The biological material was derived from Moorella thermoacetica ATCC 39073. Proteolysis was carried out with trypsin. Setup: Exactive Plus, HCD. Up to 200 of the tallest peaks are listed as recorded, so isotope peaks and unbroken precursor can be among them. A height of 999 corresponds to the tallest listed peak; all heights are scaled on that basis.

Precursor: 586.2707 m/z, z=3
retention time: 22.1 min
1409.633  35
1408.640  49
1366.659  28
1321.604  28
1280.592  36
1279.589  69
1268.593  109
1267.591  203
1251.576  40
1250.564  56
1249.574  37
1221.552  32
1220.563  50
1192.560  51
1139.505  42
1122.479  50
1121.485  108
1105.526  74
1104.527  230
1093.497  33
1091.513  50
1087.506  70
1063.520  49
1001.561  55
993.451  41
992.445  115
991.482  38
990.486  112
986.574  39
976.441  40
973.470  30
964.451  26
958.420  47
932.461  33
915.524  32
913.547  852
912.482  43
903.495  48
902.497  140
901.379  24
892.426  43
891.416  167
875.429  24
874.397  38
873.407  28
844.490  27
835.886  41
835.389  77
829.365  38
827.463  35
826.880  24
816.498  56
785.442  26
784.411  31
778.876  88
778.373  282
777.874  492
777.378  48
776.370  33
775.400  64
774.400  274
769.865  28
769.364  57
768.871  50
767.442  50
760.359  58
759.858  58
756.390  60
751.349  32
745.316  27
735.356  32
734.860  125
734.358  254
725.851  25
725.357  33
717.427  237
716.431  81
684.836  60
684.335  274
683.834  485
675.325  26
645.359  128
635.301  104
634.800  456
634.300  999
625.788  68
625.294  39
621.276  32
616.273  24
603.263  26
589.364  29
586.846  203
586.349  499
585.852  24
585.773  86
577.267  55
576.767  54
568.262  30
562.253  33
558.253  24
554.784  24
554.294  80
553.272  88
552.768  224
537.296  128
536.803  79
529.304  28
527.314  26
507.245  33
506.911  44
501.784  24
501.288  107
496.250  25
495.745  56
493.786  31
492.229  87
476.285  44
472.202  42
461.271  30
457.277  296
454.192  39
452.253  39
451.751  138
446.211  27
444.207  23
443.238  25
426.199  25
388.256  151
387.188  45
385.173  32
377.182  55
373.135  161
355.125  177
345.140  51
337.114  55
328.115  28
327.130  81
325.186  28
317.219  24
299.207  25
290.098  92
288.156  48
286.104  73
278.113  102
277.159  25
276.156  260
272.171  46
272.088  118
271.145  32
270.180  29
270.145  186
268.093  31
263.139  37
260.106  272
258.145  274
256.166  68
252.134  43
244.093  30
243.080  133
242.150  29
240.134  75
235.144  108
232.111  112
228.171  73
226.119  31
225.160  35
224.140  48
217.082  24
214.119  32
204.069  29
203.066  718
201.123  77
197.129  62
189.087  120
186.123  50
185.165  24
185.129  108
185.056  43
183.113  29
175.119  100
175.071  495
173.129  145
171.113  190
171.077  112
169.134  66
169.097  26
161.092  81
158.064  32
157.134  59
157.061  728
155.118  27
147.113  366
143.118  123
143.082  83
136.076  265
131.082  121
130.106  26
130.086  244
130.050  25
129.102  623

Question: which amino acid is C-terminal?
That is lysine (K).

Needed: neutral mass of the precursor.
Subtract 1.00728 from the m/z and multiply the result by 3: 1755.790 Da.

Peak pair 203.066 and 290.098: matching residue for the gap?
With a residue mass of 87.032, serine (S) matches the gap of 87.032.

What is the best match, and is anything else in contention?
SDSTVYNVNRESEEK
Confidence: 99%

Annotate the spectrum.
129.102  y1-18
130.086  y1-17
130.106  y1-18 M+1
136.076  Y immonium
147.113  y1
161.092  int(ST-28)
171.077  int(ST-18)
173.129  int(TV-28)
175.071  a2
183.113  int(TV-18)
185.056  b2-18
186.123  int(NV-28)
189.087  int(ST)
201.123  int(TV)
203.066  b2
204.069  b2 M+1
214.119  int(NV)
217.082  int(ES)
235.144  int(VY-28)
258.145  y2-18
263.139  int(VY)
270.145  int(STV-18)
272.088  b3-18
276.156  y2
277.159  y2 M+1
278.113  int(YN)
288.156  int(STV)
290.098  b3
373.135  b4-18
377.182  int(VYN)
387.188  y3-18
446.211  y7^2
472.202  b5-18
492.229  y4
495.745  y8^2
496.250  y8^2 M+1
552.768  y9^2
553.272  y9^2 M+1
603.263  y5-18
621.276  y5
625.294  y10-18^2
625.788  y10-17^2
634.300  y10^2
634.800  y10^2 M+1
635.301  y10^2 M+2
675.325  y11-17^2
683.834  y11^2
684.335  y11^2 M+1
684.836  y11^2 M+2
725.357  y12-18^2
734.358  y12^2
734.860  y12^2 M+1
735.356  y12^2 M+2
768.871  y13-18^2
769.364  y13-17^2
769.865  y13-17^2 M+1
777.378  y6
777.874  y13^2
778.373  y13^2 M+1
778.876  y13^2 M+2
826.880  y14-17^2
835.389  y14^2
835.886  y14^2 M+1
873.407  y7-18
874.397  y7-17
891.416  y7
892.426  y7 M+1
990.486  y8
991.482  y8 M+1
1087.506  y9-17
1104.527  y9
1105.526  y9 M+1
1249.574  y10-18
1250.564  y10-17
1251.576  y10-17 M+1
1267.591  y10
1268.593  y10 M+1
1366.659  y11
Further peaks fit a co-eluting peptide: VC(cam)PVGAISGGKK (2+, m/z 586.83): b2 260.106, y5 476.285, y6 589.364, y8 717.427, y9 816.498, y10 913.547